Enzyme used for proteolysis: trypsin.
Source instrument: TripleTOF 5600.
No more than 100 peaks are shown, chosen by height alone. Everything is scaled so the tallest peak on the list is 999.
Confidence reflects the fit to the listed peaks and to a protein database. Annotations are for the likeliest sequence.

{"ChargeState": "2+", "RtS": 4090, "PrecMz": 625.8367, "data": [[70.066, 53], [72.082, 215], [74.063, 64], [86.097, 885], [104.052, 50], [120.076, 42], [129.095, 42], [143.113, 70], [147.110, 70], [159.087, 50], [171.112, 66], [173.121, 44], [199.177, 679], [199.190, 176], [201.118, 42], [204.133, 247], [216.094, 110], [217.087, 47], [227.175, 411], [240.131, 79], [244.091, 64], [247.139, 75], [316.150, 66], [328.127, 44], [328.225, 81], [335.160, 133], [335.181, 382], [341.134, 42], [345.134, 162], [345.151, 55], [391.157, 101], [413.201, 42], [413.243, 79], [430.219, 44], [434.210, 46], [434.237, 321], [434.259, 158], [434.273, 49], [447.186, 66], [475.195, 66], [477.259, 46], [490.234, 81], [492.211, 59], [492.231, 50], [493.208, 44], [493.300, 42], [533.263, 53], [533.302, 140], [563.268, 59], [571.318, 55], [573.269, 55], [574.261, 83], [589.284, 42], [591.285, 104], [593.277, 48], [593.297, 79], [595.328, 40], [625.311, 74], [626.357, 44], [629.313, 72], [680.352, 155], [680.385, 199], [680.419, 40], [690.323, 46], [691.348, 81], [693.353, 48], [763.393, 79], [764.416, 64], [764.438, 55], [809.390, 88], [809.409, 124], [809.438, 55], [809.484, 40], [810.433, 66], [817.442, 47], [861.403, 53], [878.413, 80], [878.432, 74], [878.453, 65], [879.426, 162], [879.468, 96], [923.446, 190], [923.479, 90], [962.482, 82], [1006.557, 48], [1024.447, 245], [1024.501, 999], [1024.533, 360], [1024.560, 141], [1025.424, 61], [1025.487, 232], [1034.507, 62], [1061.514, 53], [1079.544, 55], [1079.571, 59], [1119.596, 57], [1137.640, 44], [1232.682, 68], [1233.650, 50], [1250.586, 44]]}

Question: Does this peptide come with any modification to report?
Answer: No reportable modification.

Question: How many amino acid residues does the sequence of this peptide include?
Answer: Peptide length = 11 residues.

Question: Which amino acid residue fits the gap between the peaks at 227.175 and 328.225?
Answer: Here the gap is 101.050, a match for threonine (T) with its residue mass of 101.048.

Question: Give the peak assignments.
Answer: [(147.110, "y1"), (204.133, "y2"), (335.181, "y3"), (434.237, "y4"), (533.302, "y5"), (680.385, "y6"), (809.409, "y7"), (923.479, "y8"), (1024.501, "y9"), (1137.640, "y10"), (227.175, "b2"), (328.225, "b3"), (571.318, "b5"), (817.442, "b7"), (1119.596, "y10-H2O"), (199.177, "a2"), (216.094, "internal TN"), (244.091, "internal NE"), (247.139, "internal FV"), (345.134, "internal TNE"), (391.157, "internal NEF"), (477.259, "internal FVVM"), (490.234, "internal NEFV"), (492.211, "internal TNEF"), (72.082, "imm. V"), (74.063, "imm. T"), (86.097, "imm. L/I"), (104.052, "imm. M")]

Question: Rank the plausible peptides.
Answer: LITNEFVVMGK (very high)